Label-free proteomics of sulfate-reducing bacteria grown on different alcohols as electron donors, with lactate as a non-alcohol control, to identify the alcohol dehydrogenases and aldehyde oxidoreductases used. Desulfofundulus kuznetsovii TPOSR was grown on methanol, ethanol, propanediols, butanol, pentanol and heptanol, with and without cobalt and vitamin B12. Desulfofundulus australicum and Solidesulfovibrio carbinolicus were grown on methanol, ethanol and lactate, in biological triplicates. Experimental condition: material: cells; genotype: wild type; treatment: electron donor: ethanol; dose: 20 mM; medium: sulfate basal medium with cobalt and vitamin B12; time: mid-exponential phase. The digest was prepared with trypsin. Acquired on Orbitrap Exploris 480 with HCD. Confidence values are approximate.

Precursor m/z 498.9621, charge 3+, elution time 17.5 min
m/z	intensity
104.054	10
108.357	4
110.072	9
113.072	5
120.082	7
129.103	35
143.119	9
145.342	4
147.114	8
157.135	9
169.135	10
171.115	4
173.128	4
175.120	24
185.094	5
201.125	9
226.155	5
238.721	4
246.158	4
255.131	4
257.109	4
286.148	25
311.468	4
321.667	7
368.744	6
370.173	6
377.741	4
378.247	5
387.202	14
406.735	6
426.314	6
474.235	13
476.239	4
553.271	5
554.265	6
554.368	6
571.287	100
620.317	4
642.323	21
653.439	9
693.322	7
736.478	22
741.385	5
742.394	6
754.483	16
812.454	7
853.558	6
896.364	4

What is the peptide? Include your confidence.
AKIIAGVTVAPSPDR - secure

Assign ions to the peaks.
143.12,internal VA-CO
171.12,internal VA
173.13,internal VT-CO
175.12,y1
185.09,internal PS
201.13,internal VT
286.15,y5²⁺
321.67,y6²⁺
368.74,b8-H2O²⁺
370.17,y3-NH3
377.74,b8²⁺
387.20,y3
426.31,b4
474.24,y4
553.27,y5-H2O
554.27,y5-NH3
554.37,b6
571.29,y5
642.32,y6
653.44,b7
736.48,b8-H2O
741.39,y7
754.48,b8
853.56,b9

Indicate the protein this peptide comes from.
Phenylalanine--tRNA ligase beta subunit (pheT, A0A4V0YR52, Solidesulfovibrio carbinolicus), residues 221 to 235.

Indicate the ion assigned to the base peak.
Peak m/z 571.287 -> y5: the last 5 residues (PSPDR), charge 1+.

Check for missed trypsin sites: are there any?
Number missed: 1, directly after K2.

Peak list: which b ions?
b4, b6, b7, b8 and b9.